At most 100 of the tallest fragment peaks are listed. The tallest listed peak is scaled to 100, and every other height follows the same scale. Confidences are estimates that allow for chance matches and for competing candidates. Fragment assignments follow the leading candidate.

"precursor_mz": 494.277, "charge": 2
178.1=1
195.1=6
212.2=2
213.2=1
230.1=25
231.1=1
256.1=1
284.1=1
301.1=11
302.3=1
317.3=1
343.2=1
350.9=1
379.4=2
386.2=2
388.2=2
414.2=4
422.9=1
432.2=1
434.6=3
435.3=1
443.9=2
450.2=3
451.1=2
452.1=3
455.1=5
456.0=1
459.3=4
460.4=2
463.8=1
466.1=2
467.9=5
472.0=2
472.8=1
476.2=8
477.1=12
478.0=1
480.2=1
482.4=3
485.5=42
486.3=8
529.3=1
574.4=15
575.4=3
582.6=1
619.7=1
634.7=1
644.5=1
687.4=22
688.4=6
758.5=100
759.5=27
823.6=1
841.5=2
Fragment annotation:
758.5  y8
485.5  parent-H2O++
759.5  y8 isotope
230.1  b2
687.4  y7
574.4  y6
301.1  b3
688.4  y7 isotope
414.2  b4
459.3  y5
575.4  y6 isotope
386.2  a4
212.2  b2-H2O
443.9  y9++
460.4  y5 isotope
Putative peptide: TQAIDAAGIK (confident)
Mods: none
Calculated mass: 986.5397 Da
Share of listed intensity explained: 74%
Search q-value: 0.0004
Neutral mass: 986.539 Da
Stretches of unproven order: A6-K10

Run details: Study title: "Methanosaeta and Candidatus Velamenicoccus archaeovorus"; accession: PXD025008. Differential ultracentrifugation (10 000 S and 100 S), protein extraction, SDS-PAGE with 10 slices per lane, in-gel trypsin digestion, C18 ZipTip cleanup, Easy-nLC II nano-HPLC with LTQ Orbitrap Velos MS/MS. The sample: run type: fraction series; organism: Methanosaeta and Candidatus Velamenicoccus archaeovorus (enrichment culture); material: cells; medium: methanogenic medium with limonene as carbon source; fraction: gel slice 01. The digesting enzyme was trypsin. Fragmentation by CID; spectra measured on LTQ Orbitrap Velos. Fragment tolerance: 0.5 m/z.